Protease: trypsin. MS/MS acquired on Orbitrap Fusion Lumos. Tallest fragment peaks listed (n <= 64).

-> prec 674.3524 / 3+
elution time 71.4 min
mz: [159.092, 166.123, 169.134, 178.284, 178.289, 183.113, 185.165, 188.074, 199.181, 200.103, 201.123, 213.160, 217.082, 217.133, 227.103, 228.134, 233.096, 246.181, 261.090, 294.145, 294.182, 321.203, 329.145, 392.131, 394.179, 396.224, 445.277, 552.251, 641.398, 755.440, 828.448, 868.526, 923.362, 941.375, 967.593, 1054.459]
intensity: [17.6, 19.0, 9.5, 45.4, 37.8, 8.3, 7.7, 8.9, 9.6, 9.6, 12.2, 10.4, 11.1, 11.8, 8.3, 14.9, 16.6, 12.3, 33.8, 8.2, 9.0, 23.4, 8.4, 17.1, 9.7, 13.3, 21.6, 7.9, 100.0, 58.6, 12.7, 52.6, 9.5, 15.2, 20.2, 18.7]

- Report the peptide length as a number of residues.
  A total of 18 residues.

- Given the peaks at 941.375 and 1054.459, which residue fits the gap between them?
  The residue matching the gap of 113.084 is leucine or isoleucine (L/I), residue mass 113.084.

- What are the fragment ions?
  641.40 [y(6)]; 755.44 [y(7)]; 868.53 [y(8)]; 261.09 [b(2)]; 321.20 [y(6)²⁺]; 445.28 [y(4)]; 967.59 [y(9)]; 1054.46 [b(9)]; 392.13 [b(3)]; 233.10 [a(2)]; 941.38 [b(8)]; 228.13 [internal-LN]; 396.22 [internal-PVAQ]; 246.18 [y(2)]; 217.08 [internal-SE]; 213.16 [internal-LV]; 200.10 [internal-AQ]; 923.36 [b(8)-H2O]; 185.17 [internal-LV-CO]

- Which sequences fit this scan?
  MEMVSFSELVLNPVAQVK
Assignment confidence: confident, 99%
Other candidates: none close